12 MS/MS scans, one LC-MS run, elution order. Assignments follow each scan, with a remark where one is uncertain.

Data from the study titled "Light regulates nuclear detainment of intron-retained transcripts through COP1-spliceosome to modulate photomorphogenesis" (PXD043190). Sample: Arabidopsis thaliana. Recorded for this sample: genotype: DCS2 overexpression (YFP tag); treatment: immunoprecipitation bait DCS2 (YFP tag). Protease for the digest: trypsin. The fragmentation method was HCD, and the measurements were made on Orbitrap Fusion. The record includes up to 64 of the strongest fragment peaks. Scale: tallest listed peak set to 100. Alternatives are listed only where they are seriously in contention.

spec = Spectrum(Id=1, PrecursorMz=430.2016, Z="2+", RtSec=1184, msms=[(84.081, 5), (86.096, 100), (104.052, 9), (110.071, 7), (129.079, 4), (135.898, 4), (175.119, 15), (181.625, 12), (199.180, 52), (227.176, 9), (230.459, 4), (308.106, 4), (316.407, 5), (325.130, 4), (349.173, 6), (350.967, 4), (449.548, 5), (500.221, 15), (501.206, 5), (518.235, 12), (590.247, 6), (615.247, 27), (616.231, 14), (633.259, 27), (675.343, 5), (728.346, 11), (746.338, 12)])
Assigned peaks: no ion series assigned
Call: unassigned

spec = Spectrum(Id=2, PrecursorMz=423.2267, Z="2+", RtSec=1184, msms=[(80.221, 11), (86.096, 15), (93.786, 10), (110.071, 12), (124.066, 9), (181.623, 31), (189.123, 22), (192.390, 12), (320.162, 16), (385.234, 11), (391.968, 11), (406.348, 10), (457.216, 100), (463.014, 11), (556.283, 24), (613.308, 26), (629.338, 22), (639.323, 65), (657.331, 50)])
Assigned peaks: y2 +VA 189.123, b4 457.216, b6 +TV 657.331, b6-H2O 639.323, b6-H2O²⁺ 320.162, a6 629.338
Call: RGENTVVA
Probability correct: 40%
Could also be: none

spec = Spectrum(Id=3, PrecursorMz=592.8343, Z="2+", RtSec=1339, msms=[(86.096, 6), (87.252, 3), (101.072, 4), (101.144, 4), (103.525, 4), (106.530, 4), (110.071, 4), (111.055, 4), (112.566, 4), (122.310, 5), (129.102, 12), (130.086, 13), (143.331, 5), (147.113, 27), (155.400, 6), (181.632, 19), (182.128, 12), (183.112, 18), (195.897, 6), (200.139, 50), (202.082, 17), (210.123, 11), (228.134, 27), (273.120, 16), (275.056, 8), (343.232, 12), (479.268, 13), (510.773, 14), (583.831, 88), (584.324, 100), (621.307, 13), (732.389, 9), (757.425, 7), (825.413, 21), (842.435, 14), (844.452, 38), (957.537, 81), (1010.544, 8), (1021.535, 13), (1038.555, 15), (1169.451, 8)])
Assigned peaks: no ion series assigned
Call: no peptide assigned

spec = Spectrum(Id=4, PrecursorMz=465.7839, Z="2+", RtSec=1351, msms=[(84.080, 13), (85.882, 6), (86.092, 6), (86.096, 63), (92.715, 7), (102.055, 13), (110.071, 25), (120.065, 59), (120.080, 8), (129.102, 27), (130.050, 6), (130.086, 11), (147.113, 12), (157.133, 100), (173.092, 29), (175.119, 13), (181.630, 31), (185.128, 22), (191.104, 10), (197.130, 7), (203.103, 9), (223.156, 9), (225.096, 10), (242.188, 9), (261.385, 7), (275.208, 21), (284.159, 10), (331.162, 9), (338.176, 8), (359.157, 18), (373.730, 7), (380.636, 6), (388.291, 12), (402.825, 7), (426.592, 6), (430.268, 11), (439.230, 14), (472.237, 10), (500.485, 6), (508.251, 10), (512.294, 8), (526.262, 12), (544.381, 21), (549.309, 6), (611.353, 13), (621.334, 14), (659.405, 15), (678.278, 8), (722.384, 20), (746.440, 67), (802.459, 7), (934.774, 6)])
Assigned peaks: y1 +K 147.113, y2 +K 275.208, y3 +I 388.291, y5 +GV 544.381, y6 +D 659.405, y7 +S 746.440, y8²⁺ +L 430.268, b2 +AL 185.128, y1-H2O 129.102, y1-NH3 130.086, a2 157.133, internal IK 242.188, internal SDGV 359.157, K-NH3 immonium 84.080, L/I immonium 86.096
Call: ALSDGVIKK
Probability correct: 98%
Could also be: none
Modified residues: none | Error: -1.4 ppm | Share of listed intensity explained: 49% | Order not fixed by the main ion series: G5-V6

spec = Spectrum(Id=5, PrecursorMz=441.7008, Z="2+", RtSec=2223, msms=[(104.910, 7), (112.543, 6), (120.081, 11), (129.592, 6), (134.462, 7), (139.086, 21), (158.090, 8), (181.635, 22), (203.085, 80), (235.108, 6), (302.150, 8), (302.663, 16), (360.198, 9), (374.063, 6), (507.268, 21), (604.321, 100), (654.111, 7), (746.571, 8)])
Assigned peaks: y4 360.198, y5 +F 507.268, y6 +P 604.321, y6²⁺ 302.663, y1-NH3 158.090, internal PFG 302.150, F immonium 120.081
Call: MM(+15.99)PFGAGR
Probability correct: 45%
Could also be: M(+15.99)MPFGAGR - 35%
Too few site-determining ions to place the modification firmly.

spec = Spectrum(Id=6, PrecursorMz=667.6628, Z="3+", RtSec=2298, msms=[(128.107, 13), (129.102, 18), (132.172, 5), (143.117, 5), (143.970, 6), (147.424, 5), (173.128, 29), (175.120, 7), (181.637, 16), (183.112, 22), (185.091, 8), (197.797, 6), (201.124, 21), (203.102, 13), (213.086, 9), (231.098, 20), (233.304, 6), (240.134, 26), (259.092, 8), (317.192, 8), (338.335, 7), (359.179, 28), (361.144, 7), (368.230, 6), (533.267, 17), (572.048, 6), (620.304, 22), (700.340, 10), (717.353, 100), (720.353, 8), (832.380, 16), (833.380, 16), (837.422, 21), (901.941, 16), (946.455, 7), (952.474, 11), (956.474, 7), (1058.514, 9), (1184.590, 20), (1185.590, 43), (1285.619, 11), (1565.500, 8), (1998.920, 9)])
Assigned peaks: no ion series assigned
Call: unassigned

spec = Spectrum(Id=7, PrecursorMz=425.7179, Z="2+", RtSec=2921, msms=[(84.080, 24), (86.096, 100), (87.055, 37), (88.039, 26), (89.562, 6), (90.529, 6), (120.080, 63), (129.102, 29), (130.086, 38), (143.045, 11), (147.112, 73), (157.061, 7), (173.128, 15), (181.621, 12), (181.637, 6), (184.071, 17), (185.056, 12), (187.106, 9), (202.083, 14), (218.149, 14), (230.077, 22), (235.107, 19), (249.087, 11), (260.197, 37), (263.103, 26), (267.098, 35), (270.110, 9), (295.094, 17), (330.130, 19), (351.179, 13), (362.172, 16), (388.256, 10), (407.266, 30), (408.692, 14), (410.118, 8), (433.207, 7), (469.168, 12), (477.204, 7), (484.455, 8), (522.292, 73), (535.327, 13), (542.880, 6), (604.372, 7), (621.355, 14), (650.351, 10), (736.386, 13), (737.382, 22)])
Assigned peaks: y1 +K 147.112, y2 +L 260.197, y3 +F 407.266, y4 +D 522.292, y5 +V 621.355, y6 +D 736.386, b2 +ND 230.077, y1-H2O 129.102, y1-NH3 130.086, a1 87.055, a2 202.083, internal DF-CO 235.107, internal DF 263.103, internal DVD 330.130, internal VDF 362.172, K-NH3 immonium 84.080, L/I immonium 86.096, D immonium 88.039, F immonium 120.080
Call: NDVDFLK
Probability correct: 95%
Could also be: none
Modified residues: none | Error: -2.3 ppm | Share of listed intensity explained: 67% | Order not fixed by the main ion series: none
Likely co-fragmented peptide: LSDFGLAK (2+, m/z 425.74): y2 218.149, y4 388.256, y5 535.327, y6 650.351, y7 737.382

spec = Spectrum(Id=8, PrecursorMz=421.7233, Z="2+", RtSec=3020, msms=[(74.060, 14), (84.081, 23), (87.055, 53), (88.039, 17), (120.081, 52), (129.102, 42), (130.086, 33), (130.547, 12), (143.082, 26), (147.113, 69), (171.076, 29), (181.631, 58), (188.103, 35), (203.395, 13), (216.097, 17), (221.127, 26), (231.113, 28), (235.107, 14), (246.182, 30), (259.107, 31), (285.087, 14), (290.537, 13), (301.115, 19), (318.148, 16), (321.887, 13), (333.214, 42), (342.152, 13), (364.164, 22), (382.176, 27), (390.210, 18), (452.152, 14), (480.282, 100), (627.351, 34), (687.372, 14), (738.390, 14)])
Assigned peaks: no ion series assigned
Call: unknown

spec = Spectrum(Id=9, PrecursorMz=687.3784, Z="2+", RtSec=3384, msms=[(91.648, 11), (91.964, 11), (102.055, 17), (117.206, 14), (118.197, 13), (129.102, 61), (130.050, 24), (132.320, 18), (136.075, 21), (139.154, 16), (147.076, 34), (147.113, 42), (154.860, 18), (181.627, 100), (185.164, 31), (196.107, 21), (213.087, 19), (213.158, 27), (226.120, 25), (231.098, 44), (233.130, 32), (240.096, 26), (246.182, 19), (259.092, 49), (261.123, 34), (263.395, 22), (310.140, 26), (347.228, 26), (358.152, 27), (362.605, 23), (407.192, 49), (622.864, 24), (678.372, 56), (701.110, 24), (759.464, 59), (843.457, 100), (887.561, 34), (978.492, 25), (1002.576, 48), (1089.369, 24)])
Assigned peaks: y1 +K 147.113, y2 +V 246.182, y3 +T 347.228, y7 759.464, y8 +K 887.561, y9 +D 1002.576, y11²⁺ +EI 622.864, b2 +EE 259.092, y1-H2O 129.102, a1 102.055, a2 231.098, precursor-H2O²⁺ 678.372
Call: EEIDKAVELTVK
Probability correct: 99%
Could also be: none
Modified residues: none | Error: -2.0 ppm | Share of listed intensity explained: 37% | Order not fixed by the main ion series: A6-L9

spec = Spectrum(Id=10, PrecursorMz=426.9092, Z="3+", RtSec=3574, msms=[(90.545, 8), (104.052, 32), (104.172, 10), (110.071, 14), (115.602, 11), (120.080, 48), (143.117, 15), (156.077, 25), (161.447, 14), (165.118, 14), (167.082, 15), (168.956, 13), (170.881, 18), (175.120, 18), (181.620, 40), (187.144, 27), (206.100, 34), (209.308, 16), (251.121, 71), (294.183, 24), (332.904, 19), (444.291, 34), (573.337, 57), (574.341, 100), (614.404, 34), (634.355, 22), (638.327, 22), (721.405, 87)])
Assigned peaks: no ion series assigned
Call: no peptide assigned

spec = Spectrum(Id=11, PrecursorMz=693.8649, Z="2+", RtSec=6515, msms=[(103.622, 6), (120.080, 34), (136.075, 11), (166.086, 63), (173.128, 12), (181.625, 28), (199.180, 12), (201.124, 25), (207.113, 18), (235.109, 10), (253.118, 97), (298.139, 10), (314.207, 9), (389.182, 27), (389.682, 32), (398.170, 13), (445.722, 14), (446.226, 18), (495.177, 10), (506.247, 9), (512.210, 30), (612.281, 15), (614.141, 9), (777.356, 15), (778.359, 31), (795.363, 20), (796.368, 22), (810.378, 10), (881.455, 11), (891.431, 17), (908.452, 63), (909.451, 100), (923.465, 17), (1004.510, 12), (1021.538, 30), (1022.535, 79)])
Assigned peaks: no ion series assigned
Call: no peptide assigned

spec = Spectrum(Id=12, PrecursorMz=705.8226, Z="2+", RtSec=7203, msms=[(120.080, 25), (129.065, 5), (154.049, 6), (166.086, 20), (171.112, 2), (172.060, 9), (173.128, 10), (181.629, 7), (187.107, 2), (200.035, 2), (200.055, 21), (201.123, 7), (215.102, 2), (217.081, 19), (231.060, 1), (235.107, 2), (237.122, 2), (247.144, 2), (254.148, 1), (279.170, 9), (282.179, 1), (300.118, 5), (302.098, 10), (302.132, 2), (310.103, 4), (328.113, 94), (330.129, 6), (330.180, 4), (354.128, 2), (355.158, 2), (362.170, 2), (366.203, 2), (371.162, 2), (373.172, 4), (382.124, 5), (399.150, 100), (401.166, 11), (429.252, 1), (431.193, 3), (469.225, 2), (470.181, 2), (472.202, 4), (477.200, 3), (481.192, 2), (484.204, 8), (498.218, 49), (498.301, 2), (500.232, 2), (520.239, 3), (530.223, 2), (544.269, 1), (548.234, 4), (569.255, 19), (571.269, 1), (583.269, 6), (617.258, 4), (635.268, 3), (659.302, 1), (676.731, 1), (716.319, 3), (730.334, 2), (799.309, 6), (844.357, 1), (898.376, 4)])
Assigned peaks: no ion series assigned
Call: none found